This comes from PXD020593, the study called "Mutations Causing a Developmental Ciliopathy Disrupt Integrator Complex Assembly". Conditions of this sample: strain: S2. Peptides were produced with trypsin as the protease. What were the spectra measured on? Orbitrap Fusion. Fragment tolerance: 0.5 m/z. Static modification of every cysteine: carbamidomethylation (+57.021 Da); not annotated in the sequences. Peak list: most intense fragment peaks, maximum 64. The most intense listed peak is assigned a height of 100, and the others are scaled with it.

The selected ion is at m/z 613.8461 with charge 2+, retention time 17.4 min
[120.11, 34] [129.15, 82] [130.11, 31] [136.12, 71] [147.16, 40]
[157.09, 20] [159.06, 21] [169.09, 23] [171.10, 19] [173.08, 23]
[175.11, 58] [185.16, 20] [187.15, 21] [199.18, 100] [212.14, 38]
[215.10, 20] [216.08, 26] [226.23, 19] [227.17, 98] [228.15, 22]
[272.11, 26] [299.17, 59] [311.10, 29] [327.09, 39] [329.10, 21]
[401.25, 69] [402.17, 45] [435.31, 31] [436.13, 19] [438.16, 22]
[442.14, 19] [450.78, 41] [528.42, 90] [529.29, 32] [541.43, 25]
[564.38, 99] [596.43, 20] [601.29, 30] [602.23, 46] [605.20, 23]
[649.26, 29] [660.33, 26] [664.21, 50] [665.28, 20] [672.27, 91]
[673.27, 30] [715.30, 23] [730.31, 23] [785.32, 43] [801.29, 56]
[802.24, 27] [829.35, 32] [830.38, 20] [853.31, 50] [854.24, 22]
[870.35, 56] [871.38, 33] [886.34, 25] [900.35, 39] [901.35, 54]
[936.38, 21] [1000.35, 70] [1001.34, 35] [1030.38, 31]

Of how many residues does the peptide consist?
11 residues in total.

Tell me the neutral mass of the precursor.
Computed: 1225.678 Da. Method: (m/z − 1.00728) × 2.

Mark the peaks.
y1 = 175.11, y2 = 272.11, y5 = 601.29, y6 = 672.27, y7 = 785.32, y8 = 886.34, y9 = 1000.35, b2 = 227.17, b4 = 442.14, y1-18 = 157.09, a2 = 199.18, y6+i = 673.27, y9+i = 1001.34

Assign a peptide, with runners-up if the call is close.
LLNTLANNTPR - 0.99

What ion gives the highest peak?
The peak at m/z 199.18 belongs to a2, i.e. the first 2 residues (LL), charge 1+, minus CO.